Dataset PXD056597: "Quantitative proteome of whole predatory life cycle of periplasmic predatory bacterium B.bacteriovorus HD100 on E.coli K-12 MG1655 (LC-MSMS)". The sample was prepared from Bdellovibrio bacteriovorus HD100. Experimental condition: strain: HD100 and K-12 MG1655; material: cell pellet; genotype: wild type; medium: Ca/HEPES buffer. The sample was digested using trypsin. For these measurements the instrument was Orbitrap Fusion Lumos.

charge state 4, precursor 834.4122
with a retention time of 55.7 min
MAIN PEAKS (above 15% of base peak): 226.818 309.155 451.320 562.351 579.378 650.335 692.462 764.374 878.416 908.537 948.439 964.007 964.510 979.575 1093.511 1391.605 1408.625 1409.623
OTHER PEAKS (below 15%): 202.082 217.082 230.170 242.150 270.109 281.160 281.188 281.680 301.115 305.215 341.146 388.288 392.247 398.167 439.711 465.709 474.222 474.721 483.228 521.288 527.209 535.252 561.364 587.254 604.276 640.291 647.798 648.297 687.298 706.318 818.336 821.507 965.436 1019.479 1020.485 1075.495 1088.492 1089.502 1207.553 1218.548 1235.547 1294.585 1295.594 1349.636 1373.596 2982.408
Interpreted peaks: y_1+ +K(+304.21) (451.320); y_2+ +Q (579.378); y_3+ +I (692.462); y_4+ +E (821.507); y_5+ +S (908.537); y_6+ +A (979.575); y_15++ (964.007); b_1+ +(+304.21)-S (392.247); b_2+ +E (521.288); b_3+ +E (650.335); b_4+ +N (764.374); b_5+ +N (878.416); b_7+ +SQ (1093.511); b_8+ +N (1207.553); b_9+ +S (1294.585); b_10+ +N (1408.625); y_2-H2O+ (561.364); y_2-NH3+ (562.351); y_2-NH3++ (281.680); b_7-H2O+ (1075.495); b_10-NH3+ (1391.605); int NS (202.082); int SE (217.082); int IQ (242.150); int ENG (301.115); int NPP (309.155); int NPE (341.146); int PENG (398.167); int PENGE (527.209); int PPNPE (535.252); int PENGEI (640.291); cleaved tag (305.215); y_15++ M+1 (964.510); b_9+ M+1 (1295.594); b_10+ M+1 (1409.623)
Sequences that fit:
1) (+304.21)-SEENNSQNSNPPNPENGEIASEIQK(+304.21) (almost certain, 99%)
Modifications: a TMTpro tag on the N-terminus and a TMTpro tag on K25
Elemental formula: C125[13C]14H222N36[15N]4O54
Monoisotopic mass: 3333.6206 Da
Precursor mass error: -0.3 ppm
Intensity explained: 72%
Bond coverage: 15 of 24
From protein: Protein GrpE (grpE, Q6MGQ3)
Measured neutral mass: 3333.620 Da